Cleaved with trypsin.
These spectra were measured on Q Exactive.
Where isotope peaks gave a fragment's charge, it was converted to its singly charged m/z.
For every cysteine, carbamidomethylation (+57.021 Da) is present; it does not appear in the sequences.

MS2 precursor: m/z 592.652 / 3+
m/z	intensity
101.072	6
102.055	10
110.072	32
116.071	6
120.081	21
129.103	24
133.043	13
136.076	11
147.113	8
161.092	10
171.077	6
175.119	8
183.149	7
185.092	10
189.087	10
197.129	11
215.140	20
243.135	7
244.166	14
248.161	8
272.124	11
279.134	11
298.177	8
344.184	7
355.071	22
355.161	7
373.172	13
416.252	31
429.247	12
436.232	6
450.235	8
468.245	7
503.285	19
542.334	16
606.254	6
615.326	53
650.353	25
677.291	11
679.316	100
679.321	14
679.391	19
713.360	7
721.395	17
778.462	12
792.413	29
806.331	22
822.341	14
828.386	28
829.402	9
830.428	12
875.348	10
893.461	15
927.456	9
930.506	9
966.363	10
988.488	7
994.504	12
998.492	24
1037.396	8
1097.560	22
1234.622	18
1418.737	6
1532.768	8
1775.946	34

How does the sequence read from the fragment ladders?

With m/z 592.652 and charge 3+, the precursor has a neutral mass of 1774.934 Da.

From the C-terminus, the y series, with water plus one proton (19.018) as its origin:
y1 147.113: +128.095 = K
y2 244.166: +97.053 = P
y4 429.247: +185.081 = possibly A + N, or G + Q (order not shown)
y5 542.334: +113.087 = L/I
y6 679.391: +137.057 = H
y7 778.462: +99.071 = V
Subtracting the last y ion from MH+: 997.48 = a gap (residues unknown)

b ladder (N-terminus first), start = proton (1.007):
b 713.360: +712.353 = a gap (residues unknown)
b 828.386: +115.026 = D
b 927.456: +99.070 = V
b 998.492: +71.036 = A
b 1097.560: +99.068 = V
b 1234.622: +137.062 = H
b 1418.737: +184.115 = possibly A + L/I (order not shown)
From the last b ion to the whole peptide (MH+, less water): 339.19 = a gap (residues unknown)

b 1418.737 plus y 429.247 differs from the neutral mass plus two protons by 71.04 = A
b 1418.737 plus y 244.166 differs from the neutral mass plus two protons by 114.05 = N

The steps fix <712.353>DVAVHLANPK, where a mass stands for residues that they leave open. I and L are not distinguished.

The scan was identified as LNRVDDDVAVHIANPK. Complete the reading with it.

712.353 Da is LNRVDD, whose residues add up to 712.350.
Calculated mass 1774.933 Da; observed 1774.934 Da.

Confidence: 99%
Ions assigned: H immonium at 110.072, y1-H2O at 129.103, y1 at 147.113, y2 at 244.166, y4 at 429.247, internal HIAN at 436.232, y5 at 542.334, y6 at 679.391, b6 at 713.360, y7 at 778.462, b7 at 828.386, b8 at 927.456, b9 at 998.492, b10 at 1097.560, b11 at 1234.622, b13 at 1418.737, precursor at 1775.946